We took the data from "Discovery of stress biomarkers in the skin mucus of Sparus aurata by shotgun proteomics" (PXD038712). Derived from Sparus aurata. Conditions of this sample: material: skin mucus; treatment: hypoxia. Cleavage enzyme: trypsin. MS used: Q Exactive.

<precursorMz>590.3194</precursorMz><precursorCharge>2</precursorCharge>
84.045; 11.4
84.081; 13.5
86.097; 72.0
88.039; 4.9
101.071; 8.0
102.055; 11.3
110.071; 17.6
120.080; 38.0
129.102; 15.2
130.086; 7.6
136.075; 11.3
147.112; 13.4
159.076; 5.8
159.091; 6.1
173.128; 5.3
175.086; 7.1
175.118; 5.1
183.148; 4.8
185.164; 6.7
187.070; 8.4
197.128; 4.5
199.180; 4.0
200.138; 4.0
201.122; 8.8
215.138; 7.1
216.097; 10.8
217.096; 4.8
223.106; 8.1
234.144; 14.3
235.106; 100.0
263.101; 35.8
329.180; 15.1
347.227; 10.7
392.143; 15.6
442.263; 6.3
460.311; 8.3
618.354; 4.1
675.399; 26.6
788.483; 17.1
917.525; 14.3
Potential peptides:
1) DFEISQLLSK	firm
PTMs: none
Elemental formula: C53H86N12O18
Calculated monoisotopic mass: 1178.6183 Da
Mass error: +5.0 ppm
Matched intensity: 82%
Backbone bonds with an ion: 7 of 9
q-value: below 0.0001
Protein's organism: Sparus aurata
Neutral mass: 1178.624 Da
Order not fixed by the main ion series: D1-F2, S5-Q6
Ion assignments:
235.106: a2
86.097: imm(L/I)
120.080: imm(F)
263.101: b2
675.399: y6
788.483: y7
392.143: b3
129.102: y1-H2O
329.180: int ISQ
234.144: y2
917.525: y8
84.081: imm(K-NH3)
147.112: y1
84.045: imm(E-H2O)
102.055: imm(E)
216.097: int SQ
347.227: y3
201.122: int IS
460.311: y4
101.071: imm(Q)
130.086: y1-NH3
442.263: int ISQL
173.128: int IS-CO
88.039: a1